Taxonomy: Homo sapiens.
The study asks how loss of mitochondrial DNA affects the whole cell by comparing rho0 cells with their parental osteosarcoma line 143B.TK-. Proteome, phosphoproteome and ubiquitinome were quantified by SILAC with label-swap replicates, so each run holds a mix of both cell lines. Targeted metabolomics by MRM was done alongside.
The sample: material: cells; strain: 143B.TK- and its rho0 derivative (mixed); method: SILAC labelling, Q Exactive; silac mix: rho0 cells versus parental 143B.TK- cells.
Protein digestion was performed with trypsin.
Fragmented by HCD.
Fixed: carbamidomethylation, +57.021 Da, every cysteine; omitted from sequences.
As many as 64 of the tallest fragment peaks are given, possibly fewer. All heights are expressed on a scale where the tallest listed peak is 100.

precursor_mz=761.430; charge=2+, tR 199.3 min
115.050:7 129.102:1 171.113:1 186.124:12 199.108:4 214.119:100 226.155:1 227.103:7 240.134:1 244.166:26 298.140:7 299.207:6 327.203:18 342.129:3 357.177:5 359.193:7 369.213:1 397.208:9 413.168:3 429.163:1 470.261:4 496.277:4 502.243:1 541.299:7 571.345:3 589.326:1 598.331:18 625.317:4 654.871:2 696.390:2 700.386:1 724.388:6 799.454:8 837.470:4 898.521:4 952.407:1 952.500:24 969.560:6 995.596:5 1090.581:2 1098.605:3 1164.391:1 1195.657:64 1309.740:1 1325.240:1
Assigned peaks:
244.166  y2 +PK
359.193  y3 +D
571.345  y5 +VL
700.386  y6 +E
799.454  y7 +V
898.521  y8 +V
969.560  y9 +A
1098.605  y10 +E
1195.657  y11 +P
598.331  y11++
654.871  y12++ +I
115.050  b1 +[Carbamyl]-A
214.119  b2 +V
327.203  b3 +I
129.102  y1-H2O
226.155  y2-H2O
589.326  y11-H2O++
186.124  a2
299.207  a3
171.113  internal AV
199.108  internal PE-CO
227.103  internal PE
298.140  internal PEA
397.208  internal PEAV
496.277  internal PEAVV
625.317  internal PEAVVE
Candidates:
* [Carbamyl]-AVIPEAVVEVLDPK - 99%
Mods: carbamylation on the N-terminus | Monoisotopic mass: 1520.8450 Da | Organism: Homo sapiens | Precursor neutral mass: 1520.845 Da